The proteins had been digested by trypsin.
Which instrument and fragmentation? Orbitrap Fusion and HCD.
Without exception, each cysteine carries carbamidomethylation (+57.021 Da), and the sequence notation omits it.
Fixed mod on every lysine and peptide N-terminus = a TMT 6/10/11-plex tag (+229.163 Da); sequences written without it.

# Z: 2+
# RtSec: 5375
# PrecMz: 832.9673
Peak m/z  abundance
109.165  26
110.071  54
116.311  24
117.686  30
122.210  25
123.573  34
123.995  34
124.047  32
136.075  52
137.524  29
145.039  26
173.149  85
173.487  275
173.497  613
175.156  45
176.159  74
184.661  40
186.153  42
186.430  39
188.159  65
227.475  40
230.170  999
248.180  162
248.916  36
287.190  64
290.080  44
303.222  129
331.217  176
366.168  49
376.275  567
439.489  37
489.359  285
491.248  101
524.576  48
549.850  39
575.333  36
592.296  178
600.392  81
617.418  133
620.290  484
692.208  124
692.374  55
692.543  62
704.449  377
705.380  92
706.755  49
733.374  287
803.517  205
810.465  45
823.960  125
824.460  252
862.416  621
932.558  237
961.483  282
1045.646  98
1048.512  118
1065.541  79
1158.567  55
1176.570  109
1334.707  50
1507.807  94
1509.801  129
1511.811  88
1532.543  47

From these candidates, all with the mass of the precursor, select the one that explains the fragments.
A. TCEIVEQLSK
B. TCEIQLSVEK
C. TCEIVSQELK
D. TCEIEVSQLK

D - TCEIEVSQLK. Matching the b and y ions to the spectrum gives 10 for A, 8 for B, 10 for C and 16 for D.

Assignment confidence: secure
Peak identities:
230.170: cleaved tag
290.080: int(CE)
303.222: a_1
331.217: b_1
376.275: y_1
489.359: y_2
491.248: b_2
592.296: a_3
600.392: y_3-NH3
617.418: y_3
620.290: b_3
704.449: y_4
705.380: a_4
733.374: b_4
803.517: y_5
823.960: parent-H2O++
824.460: parent-NH3++
862.416: b_5
932.558: y_6
961.483: b_6
1045.646: y_7
1048.512: b_7
1158.567: b_8-H2O
1176.570: b_8
1334.707: y_9